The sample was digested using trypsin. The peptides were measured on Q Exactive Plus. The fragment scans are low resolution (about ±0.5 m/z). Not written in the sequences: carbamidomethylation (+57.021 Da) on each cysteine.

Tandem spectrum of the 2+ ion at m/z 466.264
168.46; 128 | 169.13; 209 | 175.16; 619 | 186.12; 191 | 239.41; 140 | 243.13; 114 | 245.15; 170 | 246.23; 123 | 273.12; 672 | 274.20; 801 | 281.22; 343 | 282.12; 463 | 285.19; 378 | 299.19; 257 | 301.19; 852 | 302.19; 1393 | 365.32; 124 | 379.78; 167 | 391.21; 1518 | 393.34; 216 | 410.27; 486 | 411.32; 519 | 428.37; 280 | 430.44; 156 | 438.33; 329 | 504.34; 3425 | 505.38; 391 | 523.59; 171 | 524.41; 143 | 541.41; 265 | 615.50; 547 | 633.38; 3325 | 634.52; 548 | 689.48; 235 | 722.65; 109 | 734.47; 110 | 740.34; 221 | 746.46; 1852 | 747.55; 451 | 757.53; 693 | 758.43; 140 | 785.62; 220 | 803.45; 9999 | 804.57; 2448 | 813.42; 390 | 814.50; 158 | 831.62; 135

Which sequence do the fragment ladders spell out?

The 2+ precursor at m/z 466.264 corresponds to a neutral mass of 930.513 Da.

The y ions, taken from the C-terminus, build up from water plus a proton (19.018):
y1 175.16: +156.14 = R
y3 391.21: +216.05 = a gap that fits D + T, or E + S (order open)
y4 504.34: +113.13 = L/I
y5 633.38: +129.04 = E
y6 746.46: +113.08 = L/I
y7 803.45: +56.99 = G
End of the y ladder to MH+: 128.07 = K/Q

The b series is read from the N-terminus and starts from a proton (1.007):
b ion 299.19: +298.18 = a gap of unknown composition
b ion 428.37: +129.18 = E
b ion 541.41: +113.04 = L/I
b ion 757.53: +216.12 = a gap that fits D + T, or E + S (order open)
From the final b ion to the full peptide (MH+, water subtracted): 155.98 = R

Result: (K/Q)GLEL<216.12>R, incomplete where a mass is shown. I and L are not distinguished.

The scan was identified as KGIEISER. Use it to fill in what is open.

216.12 = SE (calculated 216.075)
The whole peptide comes to 930.513 Da, against 930.513 measured.

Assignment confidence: 0.99
Labelled peaks:
y7: 803.45
y4: 504.34
y5: 633.38
y7 M+1: 804.57
y6: 746.46
y3: 391.21
b7: 757.53
y1: 175.16
y5 M+1: 634.52
y5-H2O: 615.50
b4-NH3: 411.32
b4-H2O: 410.27
b3-NH3: 282.12
y6 M+1: 747.55
y4 M+1: 505.38
b3-H2O: 281.22
b4: 428.37
b5: 541.41
b3: 299.19
b7-NH3: 740.34
y7-H2O: 785.62
b2-NH3: 169.13
b7 M+1: 758.43